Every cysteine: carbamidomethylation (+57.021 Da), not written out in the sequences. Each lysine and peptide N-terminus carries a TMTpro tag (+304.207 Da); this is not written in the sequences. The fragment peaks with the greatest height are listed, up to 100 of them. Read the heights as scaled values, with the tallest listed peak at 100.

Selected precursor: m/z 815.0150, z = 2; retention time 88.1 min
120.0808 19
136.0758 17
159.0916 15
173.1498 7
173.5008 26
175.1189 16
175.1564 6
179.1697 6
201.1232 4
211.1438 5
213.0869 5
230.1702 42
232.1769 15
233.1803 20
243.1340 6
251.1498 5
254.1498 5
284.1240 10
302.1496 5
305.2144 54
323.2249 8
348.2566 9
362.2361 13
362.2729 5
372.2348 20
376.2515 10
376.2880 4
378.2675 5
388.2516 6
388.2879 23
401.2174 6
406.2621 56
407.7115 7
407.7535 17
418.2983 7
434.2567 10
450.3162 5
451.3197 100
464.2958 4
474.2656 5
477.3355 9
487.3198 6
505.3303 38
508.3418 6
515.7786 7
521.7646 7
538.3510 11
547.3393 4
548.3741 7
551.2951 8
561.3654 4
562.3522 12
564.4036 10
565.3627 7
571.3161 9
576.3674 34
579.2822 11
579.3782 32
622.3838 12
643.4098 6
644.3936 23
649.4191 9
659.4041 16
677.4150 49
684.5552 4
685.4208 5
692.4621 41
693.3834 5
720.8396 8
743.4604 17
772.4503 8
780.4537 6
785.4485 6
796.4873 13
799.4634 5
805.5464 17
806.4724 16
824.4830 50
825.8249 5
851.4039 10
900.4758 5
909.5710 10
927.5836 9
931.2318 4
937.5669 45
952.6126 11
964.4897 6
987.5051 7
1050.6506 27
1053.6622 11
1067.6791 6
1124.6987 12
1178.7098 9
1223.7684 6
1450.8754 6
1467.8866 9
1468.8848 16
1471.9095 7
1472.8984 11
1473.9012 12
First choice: TVATFILQK, 0.99
Calculated mass: 1628.0158 Da
Mass error: -0.2 ppm
Bond coverage: 8 of 8
Protein's organism: Rattus norvegicus
Observed mass: 1628.015 Da
Order taken from the database: none
Peak annotations:
451.3197 → y_1
579.3782 → y_2
692.4621 → y_3
805.5464 → y_4
952.6126 → y_5
1053.6622 → y_6
1124.6987 → y_7
1223.7684 → y_8
406.2621 → b_1
505.3303 → b_2
576.3674 → b_3
677.4150 → b_4
824.4830 → b_5
937.5669 → b_6
1050.6506 → b_7
1178.7098 → b_8
561.3654 → y_2-H2O
562.3522 → y_2-NH3
487.3198 → b_2-H2O
659.4041 → b_4-H2O
806.4724 → b_5-H2O
378.2675 → a_1
477.3355 → a_2
548.3741 → a_3
649.4191 → a_4
796.4873 → a_5
909.5710 → a_6
120.0808 → Imm-F
305.2144 → cleaved tag

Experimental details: The material is from Rattus norvegicus. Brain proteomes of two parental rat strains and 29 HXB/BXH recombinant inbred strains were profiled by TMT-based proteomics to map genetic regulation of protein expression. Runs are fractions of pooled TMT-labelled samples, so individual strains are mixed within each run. Recorded for this sample: material: whole brain. The proteins were cleaved with trypsin. Fragmentation was carried out by HCD, with Orbitrap Fusion as the instrument.